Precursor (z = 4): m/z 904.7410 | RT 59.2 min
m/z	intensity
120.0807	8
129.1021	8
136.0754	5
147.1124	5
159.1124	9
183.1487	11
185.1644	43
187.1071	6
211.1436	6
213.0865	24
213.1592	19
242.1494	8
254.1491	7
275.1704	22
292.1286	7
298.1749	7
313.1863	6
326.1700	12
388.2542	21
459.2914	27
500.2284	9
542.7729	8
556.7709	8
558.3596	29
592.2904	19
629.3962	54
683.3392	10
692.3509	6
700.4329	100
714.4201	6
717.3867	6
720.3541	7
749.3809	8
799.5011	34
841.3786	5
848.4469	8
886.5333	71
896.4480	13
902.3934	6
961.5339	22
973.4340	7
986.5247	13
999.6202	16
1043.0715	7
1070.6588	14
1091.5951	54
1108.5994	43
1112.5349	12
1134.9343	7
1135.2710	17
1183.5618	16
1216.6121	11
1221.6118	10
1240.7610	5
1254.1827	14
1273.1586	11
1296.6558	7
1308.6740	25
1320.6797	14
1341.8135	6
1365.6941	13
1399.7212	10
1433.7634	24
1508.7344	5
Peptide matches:
1. VISEYQKLFPDIPIGYSGHETGIAISVAAVALGAK via the M+1 peak (prob. 90%)
Mods: none; Chemical formula: C167H264N40O49; Bonds covered: 24 of 34; Protein match: N-acetylneuraminate-9-phosphate synthase (NANS, Q9NR45); Precursor neutral mass: 3614.935 Da (M+1 peak)
Fragment assignments: 120.0807 imm(F), 129.1021 y1-18, 136.0754 imm(Y), 147.1124 y1, 159.1124 internal SV-28, 183.1487 internal IP-28, 185.1644 a2, 187.1071 internal SV, 211.1436 internal IP, 213.0865 internal PD, 213.1592 b2, 242.1494 internal GIA, 275.1704 y3, 292.1286 internal YQ, 313.1863 internal AAVA, 326.1700 internal PDI, 388.2542 y4, 459.2914 y5, 558.3596 y6, 592.2904 b5, 629.3962 y7, 700.4329 y8, 717.3867 b12^2+, 720.3541 b6, 799.5011 y9, 848.4469 b7, 886.5333 y10, 961.5339 b8, 986.5247 y21^2+, 999.6202 y11, 1043.0715 y22^2+, 1070.6588 y12, 1091.5951 y23^2+, 1108.5994 b9, 1134.9343 y33^3+, 1135.2710 y33^3+ isotope, 1216.6121 b22^2+, 1240.7610 y14, 1254.1827 y26^2+, 1273.1586 b23^2+, 1308.6740 b24^2+, 1320.6797 b11, 1341.8135 y15, 1399.7212 b26-18^2+, 1433.7634 b12

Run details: In terms of species, the sample is from Homo sapiens. Protease: trypsin. The method of fragmentation was HCD.